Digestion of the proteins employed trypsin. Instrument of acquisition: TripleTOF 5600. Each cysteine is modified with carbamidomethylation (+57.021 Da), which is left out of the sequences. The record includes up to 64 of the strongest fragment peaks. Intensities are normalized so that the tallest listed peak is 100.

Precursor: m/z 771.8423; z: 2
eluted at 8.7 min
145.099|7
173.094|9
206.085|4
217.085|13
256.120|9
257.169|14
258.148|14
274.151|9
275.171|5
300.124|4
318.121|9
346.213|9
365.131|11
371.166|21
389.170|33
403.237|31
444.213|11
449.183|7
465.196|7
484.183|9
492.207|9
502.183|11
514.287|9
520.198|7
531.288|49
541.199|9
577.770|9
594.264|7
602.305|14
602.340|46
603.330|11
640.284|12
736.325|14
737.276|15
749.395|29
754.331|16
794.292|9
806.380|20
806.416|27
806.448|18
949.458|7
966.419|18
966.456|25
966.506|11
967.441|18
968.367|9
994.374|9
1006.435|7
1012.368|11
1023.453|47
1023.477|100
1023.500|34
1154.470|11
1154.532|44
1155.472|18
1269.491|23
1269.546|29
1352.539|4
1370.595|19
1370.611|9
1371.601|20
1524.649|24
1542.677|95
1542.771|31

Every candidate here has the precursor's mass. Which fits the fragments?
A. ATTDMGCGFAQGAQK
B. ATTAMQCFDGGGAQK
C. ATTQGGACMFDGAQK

A, that is, ATTDMGCGFAQGAQK. Matched b and y ions per candidate: 16 for A, 7 for B and 7 for C.

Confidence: 0.99
Peak identities:
145.099 a2
173.094 b2
258.148 y2-NH3
275.171 y2
346.213 y3
365.131 int CGF
371.166 b4-H2O
389.170 b4
403.237 y4
520.198 b5
531.288 y5
577.770 y11^2
602.340 y6
736.325 y14^2
737.276 b7
749.395 y7
794.292 b8
806.416 y8
966.456 y9
994.374 b10-H2O
1006.435 y10-NH3
1012.368 b10
1023.477 y10
1154.532 y11
1269.546 y12
1370.595 y13
1371.601 y13 M+1
1542.677 prec